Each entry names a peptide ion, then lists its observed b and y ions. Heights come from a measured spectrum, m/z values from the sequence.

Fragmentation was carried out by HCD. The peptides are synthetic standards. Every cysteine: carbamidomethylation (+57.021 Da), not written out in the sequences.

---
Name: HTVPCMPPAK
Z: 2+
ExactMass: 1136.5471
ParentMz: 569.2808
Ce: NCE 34
masses: [412.255, 800.379, 239.114, 147.113, 899.448, 315.203, 726.306, 338.182, 595.266, 543.296, 1000.495, 703.327, 400.693, 218.150]
heights: [100, 68, 62, 37, 31, 27, 20, 17, 14, 13, 12, 6, 6, 4]
label: ["y4", "y7", "b2", "y1", "y8", "y3", "b6", "b3", "b5", "y5", "y9", "y6", "y7++", "y2"]

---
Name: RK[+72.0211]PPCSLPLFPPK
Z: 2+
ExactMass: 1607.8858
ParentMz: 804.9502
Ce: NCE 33
masses: [341.218, 244.166, 488.287, 357.224, 147.113, 698.424]
heights: [100, 25, 6, 5, 5, 3]
label: ["y3", "y2", "y4", "b2", "y1", "y6"]

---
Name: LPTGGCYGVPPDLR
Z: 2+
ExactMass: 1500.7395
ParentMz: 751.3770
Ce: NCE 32
masses: [597.336, 288.203, 175.119, 694.835, 916.489, 753.425, 905.419, 1190.562, 1291.610, 211.144, 749.329, 426.235, 500.283, 1133.541, 1214.551, 806.350, 1076.519, 312.192, 1388.663, 403.230, 696.404, 586.265, 369.213, 646.309]
heights: [100, 96, 34, 28, 27, 26, 22, 21, 19, 18, 7, 6, 6, 5, 4, 4, 4, 3, 3, 2, 1, 1, 1, 1]
label: ["y5", "y2", "y1", "y13++", "y8", "y7", "b9", "y11", "y12", "b2", "b7", "b5", "y4", "y10", "b12", "b8", "y9", "b3", "y13", "y3", "y6", "b6", "b4", "y12++"]

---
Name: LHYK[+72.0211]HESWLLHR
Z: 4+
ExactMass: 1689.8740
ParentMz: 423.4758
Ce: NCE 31
masses: [312.178, 425.262, 175.119, 406.232, 251.150, 414.214, 538.346, 577.275, 526.604, 213.135, 484.235, 156.593, 811.457, 480.918, 724.425, 440.719, 422.880, 539.283, 720.873, 967.463, 359.858, 633.817, 269.677, 470.754, 880.431, 751.389, 614.330, 1153.542, 940.500, 207.610, 242.147]
heights: [100, 96, 95, 54, 48, 34, 33, 28, 28, 24, 23, 19, 11, 9, 9, 8, 8, 7, 7, 6, 5, 5, 5, 5, 4, 4, 3, 2, 2, 2, 1]
label: ["y2", "y3", "y1", "y6++", "b2", "b3", "y4", "b8++", "y11+++", "y3++", "b7++", "y2++", "y6", "y10+++", "y5", "b6++", "b9+++", "y8++", "y10++", "b7", "y8+++", "b9++", "y4++", "y7++", "b6", "b5", "b4", "b8", "y7", "b3++", "y5+++"]

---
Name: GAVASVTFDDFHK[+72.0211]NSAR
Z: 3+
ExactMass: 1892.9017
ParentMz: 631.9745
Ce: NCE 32
masses: [485.272, 228.134, 705.326, 798.376, 784.406, 647.347, 129.066, 654.802, 175.119, 466.241, 931.474, 1161.528, 754.860, 833.895, 1409.644, 1308.597, 447.231, 581.268, 523.754, 299.171, 386.203, 824.884, 333.188, 1046.501, 246.156, 586.320, 392.707]
heights: [100, 58, 40, 30, 17, 17, 17, 17, 16, 15, 14, 11, 11, 10, 10, 9, 8, 7, 7, 6, 6, 6, 5, 5, 5, 2, 2]
label: ["b6", "b3", "y11++", "y13++", "y6", "y5", "b2", "y10++", "y1", "y7++", "y7", "y9", "y12++", "y14++", "y11", "y10", "y4", "y9++", "y8++", "b4", "b5", "b15++", "y3", "y8", "y2", "b7", "y6++"]

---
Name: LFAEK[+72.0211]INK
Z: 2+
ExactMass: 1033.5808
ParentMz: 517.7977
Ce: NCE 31
masses: [774.436, 774.440, 261.156, 261.160, 921.504, 703.398, 574.356, 147.113, 374.240, 661.356, 332.197, 387.721, 387.723, 461.256, 352.203, 444.745, 888.483, 287.682]
heights: [100, 100, 56, 56, 31, 22, 19, 18, 10, 5, 4, 4, 4, 3, 1, 1, 1, 1]
label: ["y6", "b6", "y2", "b2", "y7", "y5", "y4", "y1", "y3", "b5", "b3", "y6++", "b6++", "y7++", "y5++", "b7++", "b7", "y4++"]

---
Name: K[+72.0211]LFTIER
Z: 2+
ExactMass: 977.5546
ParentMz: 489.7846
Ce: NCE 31
masses: [665.362, 778.446, 518.293, 314.207, 175.119, 461.276, 417.246, 304.162, 333.184, 562.324]
heights: [100, 30, 26, 18, 17, 11, 6, 4, 1, 1]
label: ["y5", "y6", "y4", "b2", "y1", "b3", "y3", "y2", "y5++", "b4"]

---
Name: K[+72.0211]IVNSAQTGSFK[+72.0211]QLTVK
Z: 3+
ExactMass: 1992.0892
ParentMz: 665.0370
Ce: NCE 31
masses: [147.113, 614.351, 588.372, 788.488, 314.207, 1079.609, 347.229, 685.388, 935.556, 1022.588, 246.181, 460.313, 413.276, 1180.657, 527.319, 813.446, 468.282, 394.747, 511.798, 343.198, 590.832, 703.370, 457.751, 690.380, 1308.716, 407.227, 914.494, 540.308, 603.312, 307.679, 654.862, 1205.616]
heights: [100, 66, 62, 52, 46, 45, 41, 35, 35, 33, 32, 29, 29, 25, 22, 19, 19, 13, 12, 11, 9, 8, 7, 7, 5, 5, 4, 4, 3, 3, 3, 1]
label: ["y1", "b5", "y5", "y6", "b2", "y9", "y3", "b6", "y7", "y8", "y2", "y4", "b3", "y10", "b4", "b7", "y7++", "y6++", "y8++", "b6++", "y10++", "b12++", "b8++", "y12++", "y11", "b7++", "b8", "y9++", "b11++", "b5++", "y11++", "b11"]

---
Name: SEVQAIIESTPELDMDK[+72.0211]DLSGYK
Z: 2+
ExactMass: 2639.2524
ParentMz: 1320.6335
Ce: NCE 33
masses: [1582.730, 515.246, 217.082, 628.330, 882.457, 682.341, 316.150, 567.314, 1128.524, 454.230, 1243.551, 1899.853]
heights: [100, 84, 52, 48, 43, 35, 32, 27, 26, 26, 23, 21]
label: ["y13", "b5", "b2", "b6", "y7", "y6", "b3", "y5", "y9", "y4", "y10", "y16"]

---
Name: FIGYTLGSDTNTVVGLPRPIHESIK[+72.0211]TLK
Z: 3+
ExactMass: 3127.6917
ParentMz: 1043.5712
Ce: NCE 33
masses: [1217.669, 1274.211, 261.160, 318.181, 1145.642, 1324.734, 1435.258, 1088.128, 1660.974, 561.361, 147.113]
heights: [100, 81, 74, 50, 43, 39, 36, 35, 31, 27, 19]
label: ["y22++", "y23++", "b2", "b3", "y20++", "y24++", "b26++", "y19++", "y14", "y4", "y1"]